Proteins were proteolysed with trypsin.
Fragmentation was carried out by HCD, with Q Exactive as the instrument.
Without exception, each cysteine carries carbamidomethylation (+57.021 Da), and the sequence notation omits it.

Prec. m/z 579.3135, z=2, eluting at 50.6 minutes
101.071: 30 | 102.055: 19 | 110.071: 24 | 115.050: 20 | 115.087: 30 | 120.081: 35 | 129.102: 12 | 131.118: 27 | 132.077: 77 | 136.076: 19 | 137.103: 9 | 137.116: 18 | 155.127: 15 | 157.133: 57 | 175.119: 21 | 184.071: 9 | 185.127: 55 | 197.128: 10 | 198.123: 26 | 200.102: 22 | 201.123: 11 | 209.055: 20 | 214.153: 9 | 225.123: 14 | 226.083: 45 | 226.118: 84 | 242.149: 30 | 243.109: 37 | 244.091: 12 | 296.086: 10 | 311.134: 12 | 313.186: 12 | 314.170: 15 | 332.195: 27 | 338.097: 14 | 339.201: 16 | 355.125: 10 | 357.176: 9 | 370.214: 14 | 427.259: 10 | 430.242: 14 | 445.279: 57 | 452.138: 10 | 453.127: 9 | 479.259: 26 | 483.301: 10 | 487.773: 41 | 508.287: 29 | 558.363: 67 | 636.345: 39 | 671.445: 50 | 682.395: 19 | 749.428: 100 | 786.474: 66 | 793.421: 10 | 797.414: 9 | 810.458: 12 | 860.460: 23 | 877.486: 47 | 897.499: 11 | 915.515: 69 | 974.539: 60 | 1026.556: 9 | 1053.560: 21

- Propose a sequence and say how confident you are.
  NQEDIILFR(+10.01), probability 99%

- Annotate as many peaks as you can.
  185.127,y1
332.195,y2
445.279,y3
558.363,y4
671.445,y5
786.474,y6
915.515,y7
243.109,b2
897.499,y7-H2O
1026.556,y8-NH3
226.083,b2-NH3
355.125,b3-NH3
101.071,immonium Q
102.055,immonium E
120.081,immonium F

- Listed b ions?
  b2.

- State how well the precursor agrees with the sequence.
  Theory gives m/z 579.3131; the error is then +0.7 ppm.

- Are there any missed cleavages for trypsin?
  No missed cleavages.

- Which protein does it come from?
  Regulator of nonsense transcripts 3B (UPF3B, Q9BZI7), residues 103 to 111.